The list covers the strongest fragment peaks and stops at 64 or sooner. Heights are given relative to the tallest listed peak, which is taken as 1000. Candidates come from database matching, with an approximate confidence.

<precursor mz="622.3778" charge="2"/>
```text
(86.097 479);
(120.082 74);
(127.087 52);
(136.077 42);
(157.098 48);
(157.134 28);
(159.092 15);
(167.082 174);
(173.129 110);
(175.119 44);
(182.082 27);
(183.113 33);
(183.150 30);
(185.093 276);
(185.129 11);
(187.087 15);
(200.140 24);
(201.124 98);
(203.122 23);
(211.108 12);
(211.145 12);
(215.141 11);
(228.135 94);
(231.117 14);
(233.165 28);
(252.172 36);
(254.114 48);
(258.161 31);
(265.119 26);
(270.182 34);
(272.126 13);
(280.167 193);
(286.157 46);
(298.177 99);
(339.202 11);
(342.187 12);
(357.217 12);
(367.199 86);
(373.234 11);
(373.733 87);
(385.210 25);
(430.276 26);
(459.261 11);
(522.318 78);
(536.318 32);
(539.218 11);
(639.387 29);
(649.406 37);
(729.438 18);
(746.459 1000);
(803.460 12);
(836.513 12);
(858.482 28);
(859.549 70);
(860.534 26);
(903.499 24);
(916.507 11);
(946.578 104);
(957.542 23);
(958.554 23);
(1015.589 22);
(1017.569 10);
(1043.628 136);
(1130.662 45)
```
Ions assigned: y1 = 175.119; y4 = 536.318; y5 = 649.406; y6 = 746.459; y6++ = 373.733; y7 = 859.549; y7++ = 430.276; y8 = 946.578; y9 = 1043.628; y9++ = 522.318; y10 = 1130.662; b2 = 201.124; b3 = 298.177; b4 = 385.210; y6-NH3 = 729.438; b2-H2O = 183.113; b3-H2O = 280.167; b4-H2O = 367.199; a2 = 173.129; a3 = 270.182; a4 = 357.217; internal-SP-CO = 157.098; internal-SP-H2O = 167.082; internal-IP-CO = 183.150; internal-SP = 185.093; internal-IP = 211.145; internal-IT = 215.141; internal-SPS-H2O = 254.114; internal-SPS = 272.126; internal-PITF = 459.261; imm. L/I = 86.097; imm. F = 120.082
Putative peptide: ISPSIPITFLR
Probability correct: 99%
Formula: C59H98N14O15 | Calculated monoisotopic mass: 1242.7336 Da | Precursor error: +6.0 ppm | Explained intensity: 82% | Backbone bonds with an ion: 8 of 10

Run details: Sample: Homo sapiens. Conditions of this sample: material: cultured cells; fraction: HILIC fraction 05. Method used for fragmentation: HCD.